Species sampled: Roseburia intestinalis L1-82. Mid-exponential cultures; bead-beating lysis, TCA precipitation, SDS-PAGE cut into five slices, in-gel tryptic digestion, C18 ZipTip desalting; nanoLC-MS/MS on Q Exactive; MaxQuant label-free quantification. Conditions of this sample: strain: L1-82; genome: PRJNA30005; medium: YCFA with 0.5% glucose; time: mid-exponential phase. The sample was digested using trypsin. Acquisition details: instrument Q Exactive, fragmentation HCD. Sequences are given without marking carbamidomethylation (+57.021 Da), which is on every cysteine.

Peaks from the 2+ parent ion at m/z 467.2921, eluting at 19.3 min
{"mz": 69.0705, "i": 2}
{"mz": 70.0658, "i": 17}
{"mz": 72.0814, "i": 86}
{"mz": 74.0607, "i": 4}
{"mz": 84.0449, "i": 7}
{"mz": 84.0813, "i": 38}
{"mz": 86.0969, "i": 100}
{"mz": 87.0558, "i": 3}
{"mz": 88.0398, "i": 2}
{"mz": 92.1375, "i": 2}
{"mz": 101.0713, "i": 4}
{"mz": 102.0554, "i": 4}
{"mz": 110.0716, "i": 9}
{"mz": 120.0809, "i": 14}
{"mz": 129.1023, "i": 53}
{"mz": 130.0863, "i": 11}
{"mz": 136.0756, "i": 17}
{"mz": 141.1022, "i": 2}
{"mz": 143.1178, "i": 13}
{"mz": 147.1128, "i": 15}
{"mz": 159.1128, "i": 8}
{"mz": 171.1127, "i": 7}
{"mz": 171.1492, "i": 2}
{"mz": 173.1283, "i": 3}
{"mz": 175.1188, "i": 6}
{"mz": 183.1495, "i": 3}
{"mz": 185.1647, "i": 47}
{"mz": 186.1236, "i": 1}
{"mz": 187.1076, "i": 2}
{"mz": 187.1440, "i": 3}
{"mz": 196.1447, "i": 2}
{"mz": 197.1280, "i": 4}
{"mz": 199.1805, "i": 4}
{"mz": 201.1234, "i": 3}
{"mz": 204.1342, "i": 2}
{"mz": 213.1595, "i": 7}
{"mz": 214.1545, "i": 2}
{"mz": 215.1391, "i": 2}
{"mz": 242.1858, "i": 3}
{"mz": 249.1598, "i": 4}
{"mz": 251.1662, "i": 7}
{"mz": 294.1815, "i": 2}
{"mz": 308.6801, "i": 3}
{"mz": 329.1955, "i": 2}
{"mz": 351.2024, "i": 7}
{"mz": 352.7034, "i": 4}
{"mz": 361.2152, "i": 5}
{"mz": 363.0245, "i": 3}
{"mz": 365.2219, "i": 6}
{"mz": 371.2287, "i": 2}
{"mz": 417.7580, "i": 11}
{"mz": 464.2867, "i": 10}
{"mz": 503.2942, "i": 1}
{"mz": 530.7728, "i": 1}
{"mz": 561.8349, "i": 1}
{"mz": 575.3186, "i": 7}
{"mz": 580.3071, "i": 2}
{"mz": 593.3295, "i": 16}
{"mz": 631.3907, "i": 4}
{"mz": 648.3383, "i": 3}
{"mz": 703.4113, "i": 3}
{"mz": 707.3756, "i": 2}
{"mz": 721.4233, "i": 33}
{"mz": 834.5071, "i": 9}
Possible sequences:
- VLKELGFK (99%)
Elemental formula: C45H76N10O11; Matched intensity: 77%; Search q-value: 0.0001; Protein: Phosphoglucomutase (pgcA_2, C7G8F2); Location: 248-255; Organism: Roseburia intestinalis; Stretches of unproven order: none
Identified fragments: 86.0969: immonium L/I; 72.0814: immonium V; 129.1023: y1-H2O; 185.1647: a2; 84.0813: immonium K-NH3; 721.4233: y6; 593.3295: y5; 147.1128: y1; 120.0809: immonium F; 143.1178: int(LG-CO); 417.7580: y7 2+; 130.0863: y1-NH3; 464.2867: y4; 834.5071: y7; 213.1595: b2; 351.2024: y3; 84.0449: immonium E-H2O; 575.3186: y5-H2O; 171.1127: int(LG); 361.2152: y6 2+; 352.7034: y6-NH3 2+; 102.0554: immonium E; 242.1858: int(LK); 703.4113: y6-H2O; 371.2287: int(LKE); 294.1815: y2